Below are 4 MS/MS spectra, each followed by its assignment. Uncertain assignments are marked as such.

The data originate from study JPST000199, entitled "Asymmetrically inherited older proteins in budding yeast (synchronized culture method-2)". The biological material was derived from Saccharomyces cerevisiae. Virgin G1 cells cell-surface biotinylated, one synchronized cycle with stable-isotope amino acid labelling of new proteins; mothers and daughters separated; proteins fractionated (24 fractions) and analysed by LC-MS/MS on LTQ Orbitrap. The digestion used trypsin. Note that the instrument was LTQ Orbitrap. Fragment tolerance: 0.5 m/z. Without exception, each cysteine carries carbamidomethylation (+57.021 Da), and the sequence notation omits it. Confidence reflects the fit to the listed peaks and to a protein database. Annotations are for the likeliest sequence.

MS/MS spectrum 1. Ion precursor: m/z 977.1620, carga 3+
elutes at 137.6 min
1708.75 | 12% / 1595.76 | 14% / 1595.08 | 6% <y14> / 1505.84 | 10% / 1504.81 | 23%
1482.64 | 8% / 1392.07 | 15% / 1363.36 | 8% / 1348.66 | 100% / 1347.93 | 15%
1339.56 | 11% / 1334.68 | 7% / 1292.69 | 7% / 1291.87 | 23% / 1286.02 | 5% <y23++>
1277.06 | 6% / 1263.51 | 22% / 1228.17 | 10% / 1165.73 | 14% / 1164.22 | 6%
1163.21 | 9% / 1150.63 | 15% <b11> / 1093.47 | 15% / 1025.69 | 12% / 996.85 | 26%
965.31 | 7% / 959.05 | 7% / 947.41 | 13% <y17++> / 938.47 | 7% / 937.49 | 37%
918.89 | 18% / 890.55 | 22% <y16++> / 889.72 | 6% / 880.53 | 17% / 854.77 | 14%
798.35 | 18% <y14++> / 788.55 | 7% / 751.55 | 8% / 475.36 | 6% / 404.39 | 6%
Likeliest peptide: K(+4.03)LGGSENNMTNNADDNEDIGNLVNK(+4.03)LK(+4.03), probability 45% or HEWPSLVDELVAEGRFTKEEVAPYK, probability 10% or another sequence or form, probability 45%

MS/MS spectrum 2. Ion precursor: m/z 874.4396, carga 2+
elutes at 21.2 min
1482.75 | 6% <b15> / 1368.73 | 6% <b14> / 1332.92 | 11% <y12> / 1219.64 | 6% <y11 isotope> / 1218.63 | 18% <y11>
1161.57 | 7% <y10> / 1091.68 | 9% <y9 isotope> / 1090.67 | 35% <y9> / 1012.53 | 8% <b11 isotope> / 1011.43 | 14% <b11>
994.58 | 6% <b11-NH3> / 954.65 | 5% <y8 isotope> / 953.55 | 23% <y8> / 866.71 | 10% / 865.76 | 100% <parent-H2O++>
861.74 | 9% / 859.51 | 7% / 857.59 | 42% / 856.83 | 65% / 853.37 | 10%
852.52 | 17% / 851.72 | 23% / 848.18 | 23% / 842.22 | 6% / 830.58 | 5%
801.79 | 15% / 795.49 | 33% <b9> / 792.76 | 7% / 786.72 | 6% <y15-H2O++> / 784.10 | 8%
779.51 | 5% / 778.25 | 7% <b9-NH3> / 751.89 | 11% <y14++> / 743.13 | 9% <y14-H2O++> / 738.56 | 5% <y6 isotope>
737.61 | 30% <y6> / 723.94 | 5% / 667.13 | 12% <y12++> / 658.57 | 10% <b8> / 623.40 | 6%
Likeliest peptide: ASSGINGAHTDTQQNLK(+6.02), probability 99%
Backbone bonds with an ion: 9 of 16
Protein: Fumarate reductase 2 (OSM1, P21375)

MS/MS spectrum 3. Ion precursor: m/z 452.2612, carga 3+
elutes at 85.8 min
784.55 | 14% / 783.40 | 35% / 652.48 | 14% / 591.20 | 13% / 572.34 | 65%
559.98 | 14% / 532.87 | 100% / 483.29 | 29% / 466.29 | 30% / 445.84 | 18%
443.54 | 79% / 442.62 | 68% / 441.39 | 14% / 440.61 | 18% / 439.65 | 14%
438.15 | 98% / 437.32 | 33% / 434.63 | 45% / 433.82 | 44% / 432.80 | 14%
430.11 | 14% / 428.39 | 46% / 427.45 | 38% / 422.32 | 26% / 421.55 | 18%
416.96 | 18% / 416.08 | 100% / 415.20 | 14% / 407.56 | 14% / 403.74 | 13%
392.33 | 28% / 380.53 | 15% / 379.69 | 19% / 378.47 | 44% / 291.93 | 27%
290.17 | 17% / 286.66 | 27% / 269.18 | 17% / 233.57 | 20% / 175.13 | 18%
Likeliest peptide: no reliable match

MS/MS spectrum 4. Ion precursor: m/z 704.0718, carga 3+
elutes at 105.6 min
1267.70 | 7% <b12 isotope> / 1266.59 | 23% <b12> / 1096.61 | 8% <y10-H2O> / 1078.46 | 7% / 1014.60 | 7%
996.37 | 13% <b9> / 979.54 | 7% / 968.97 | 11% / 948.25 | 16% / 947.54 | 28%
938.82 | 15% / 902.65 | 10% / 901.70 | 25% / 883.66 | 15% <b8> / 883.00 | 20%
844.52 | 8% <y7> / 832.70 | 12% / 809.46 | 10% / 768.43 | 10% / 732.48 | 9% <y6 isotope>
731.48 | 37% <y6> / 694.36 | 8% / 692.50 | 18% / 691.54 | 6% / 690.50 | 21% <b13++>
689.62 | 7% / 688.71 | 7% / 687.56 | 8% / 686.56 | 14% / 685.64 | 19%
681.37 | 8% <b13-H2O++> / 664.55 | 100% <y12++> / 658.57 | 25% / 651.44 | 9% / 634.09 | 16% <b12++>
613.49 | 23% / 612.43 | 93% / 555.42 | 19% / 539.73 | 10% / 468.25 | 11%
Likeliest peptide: VTK(+6.02)GFDQTLAQALDTIR(+6.02)SK(+6.02), probability 35% or another sequence or form, probability 65%